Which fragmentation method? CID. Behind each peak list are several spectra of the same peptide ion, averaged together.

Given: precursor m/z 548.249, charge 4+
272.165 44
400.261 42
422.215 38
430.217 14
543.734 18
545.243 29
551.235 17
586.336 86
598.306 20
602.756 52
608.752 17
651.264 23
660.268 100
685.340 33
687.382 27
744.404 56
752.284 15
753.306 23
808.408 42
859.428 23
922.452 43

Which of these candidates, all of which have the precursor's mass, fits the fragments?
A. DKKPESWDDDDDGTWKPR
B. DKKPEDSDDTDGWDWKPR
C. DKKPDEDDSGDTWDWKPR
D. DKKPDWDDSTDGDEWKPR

It is A, DKKPESWDDDDDGTWKPR.

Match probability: 99%
Matched peaks: 272.165 [y2], 400.261 [y3], 430.217 [y7(2+)], 543.734 [prec-H2O(4+)], 545.243 [y9(2+)], 551.235 [b9(2+)], 586.336 [y4], 598.306 [b5], 602.756 [y10(2+)], 608.752 [b10(2+)], 651.264 [y11-H2O(2+)], 660.268 [y11(2+)], 685.340 [b6], 687.382 [y5], 744.404 [y6], 752.284 [b13(2+)], 753.306 [y12(2+)], 859.428 [y7]